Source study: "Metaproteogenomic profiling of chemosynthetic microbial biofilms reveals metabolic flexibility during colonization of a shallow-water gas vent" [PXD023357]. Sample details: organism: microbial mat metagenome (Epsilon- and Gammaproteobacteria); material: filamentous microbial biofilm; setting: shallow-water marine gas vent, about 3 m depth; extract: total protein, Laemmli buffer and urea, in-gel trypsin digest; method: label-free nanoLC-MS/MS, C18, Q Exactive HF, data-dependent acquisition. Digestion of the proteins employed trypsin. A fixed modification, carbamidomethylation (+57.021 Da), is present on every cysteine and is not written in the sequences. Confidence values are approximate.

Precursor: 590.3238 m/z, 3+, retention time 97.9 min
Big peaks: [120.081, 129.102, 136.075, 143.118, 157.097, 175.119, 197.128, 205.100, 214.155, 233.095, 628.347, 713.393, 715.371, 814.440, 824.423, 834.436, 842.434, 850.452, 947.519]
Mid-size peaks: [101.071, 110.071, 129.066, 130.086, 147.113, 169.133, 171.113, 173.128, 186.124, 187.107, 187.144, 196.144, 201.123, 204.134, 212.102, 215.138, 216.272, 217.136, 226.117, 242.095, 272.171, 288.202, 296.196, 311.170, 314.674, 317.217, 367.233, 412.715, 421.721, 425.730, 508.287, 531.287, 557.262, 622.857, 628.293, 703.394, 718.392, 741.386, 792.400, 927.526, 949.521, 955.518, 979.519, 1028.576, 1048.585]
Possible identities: {"AGNKGEAITLVSPNELR": "firm"}
Modified residues: none; Elemental formula: C75H129N23O26; Mass error: +0.9 ppm; Intensity explained: 33%; Backbone bonds with an ion: 10 of 16; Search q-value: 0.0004; Precursor neutral mass: 1767.950 Da
Peak labels: a2 101.071; b2 129.066; y1 175.119; y2 288.202; y5²⁺ 314.674; b9-H2O²⁺ 412.715; b9²⁺ 421.721; y4 531.287; b6 557.262; a8 713.393; y6 715.371; b8 741.386; y7 814.440; b9-H2O 824.423; b9 842.434; y8 927.526; b10 955.518; y9 1028.576